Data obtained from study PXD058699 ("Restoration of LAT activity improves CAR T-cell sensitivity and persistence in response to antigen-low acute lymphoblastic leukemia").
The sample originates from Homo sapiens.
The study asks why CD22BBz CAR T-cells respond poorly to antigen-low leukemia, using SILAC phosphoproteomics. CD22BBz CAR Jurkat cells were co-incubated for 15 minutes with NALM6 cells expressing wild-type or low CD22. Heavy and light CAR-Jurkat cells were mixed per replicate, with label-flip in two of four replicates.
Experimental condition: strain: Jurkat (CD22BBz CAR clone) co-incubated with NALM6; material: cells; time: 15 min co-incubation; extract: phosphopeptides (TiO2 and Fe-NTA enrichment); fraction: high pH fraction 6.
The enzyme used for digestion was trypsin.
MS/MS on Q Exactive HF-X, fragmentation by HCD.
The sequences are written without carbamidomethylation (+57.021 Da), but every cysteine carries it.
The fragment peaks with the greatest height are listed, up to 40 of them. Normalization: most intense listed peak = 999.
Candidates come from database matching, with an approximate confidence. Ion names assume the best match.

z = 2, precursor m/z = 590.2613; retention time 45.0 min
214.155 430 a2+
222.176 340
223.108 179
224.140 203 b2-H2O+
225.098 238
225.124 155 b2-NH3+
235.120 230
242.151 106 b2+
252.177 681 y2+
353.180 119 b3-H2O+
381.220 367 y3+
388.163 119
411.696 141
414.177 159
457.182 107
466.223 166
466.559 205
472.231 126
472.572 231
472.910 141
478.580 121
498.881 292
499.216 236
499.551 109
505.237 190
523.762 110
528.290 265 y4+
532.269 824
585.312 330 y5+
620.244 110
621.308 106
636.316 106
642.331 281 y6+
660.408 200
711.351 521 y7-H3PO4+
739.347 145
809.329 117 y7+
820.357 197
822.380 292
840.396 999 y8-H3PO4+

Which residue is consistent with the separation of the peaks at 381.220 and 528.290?
The gap is 147.070, which matches phenylalanine (F), residue mass 147.068.

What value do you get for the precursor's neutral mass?
In daltons, 1178.508, from (m/z − 1.00728) × 2.

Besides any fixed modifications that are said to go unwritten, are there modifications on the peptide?
Yes, this peptide carries phosphorylation on S4 and a heavy SILAC label on R10.

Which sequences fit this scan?
QLES[+79.9663]GGFEAR[+6.0201] (confidence 99%)

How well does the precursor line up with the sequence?
Compared with the calculated m/z (590.2605), the error amounts to +1.4 ppm.

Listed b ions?
b2.

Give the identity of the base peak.
Ion y8-H3PO4+ is the peak at m/z 840.396: the last 8 residues (ESGGFEAR), charge 1+ after loss of phosphoric acid.